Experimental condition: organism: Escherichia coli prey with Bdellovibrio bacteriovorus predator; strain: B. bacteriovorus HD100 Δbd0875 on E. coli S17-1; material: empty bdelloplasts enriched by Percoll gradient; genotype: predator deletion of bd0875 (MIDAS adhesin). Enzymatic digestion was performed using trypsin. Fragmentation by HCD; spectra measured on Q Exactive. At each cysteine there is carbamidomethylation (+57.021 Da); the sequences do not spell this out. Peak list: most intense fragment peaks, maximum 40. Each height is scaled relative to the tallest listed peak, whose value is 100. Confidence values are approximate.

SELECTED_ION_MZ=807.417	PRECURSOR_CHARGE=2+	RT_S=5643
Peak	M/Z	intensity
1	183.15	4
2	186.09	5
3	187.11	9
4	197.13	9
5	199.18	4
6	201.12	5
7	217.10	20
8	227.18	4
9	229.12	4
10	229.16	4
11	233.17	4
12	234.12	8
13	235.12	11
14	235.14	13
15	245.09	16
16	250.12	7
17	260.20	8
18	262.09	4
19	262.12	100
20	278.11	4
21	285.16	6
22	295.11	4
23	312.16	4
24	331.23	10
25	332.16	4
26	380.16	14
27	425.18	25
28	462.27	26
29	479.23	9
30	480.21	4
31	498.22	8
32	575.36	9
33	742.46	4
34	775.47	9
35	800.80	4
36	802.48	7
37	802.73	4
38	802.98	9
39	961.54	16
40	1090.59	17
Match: FNYVEGESLIMALK
Conf.: 0.99
Explained intensity: 62%; Residues the ladder does not order: F1-N2, G6-E7, S8-L9, L13-K14
Annotated peaks: 199.18 (internal-LI-CO) | 201.12 (internal-SL) | 227.18 (internal-LI) | 229.12 (internal-VE) | 234.12 (a2) | 245.09 (b2-NH3) | 250.12 (internal-NY-CO) | 260.20 (y2) | 262.12 (b2) | 278.11 (internal-NY) | 331.23 (y3) | 425.18 (b3) | 462.27 (y4) | 575.36 (y5) | 775.47 (y7) | 961.54 (y9) | 1090.59 (y10)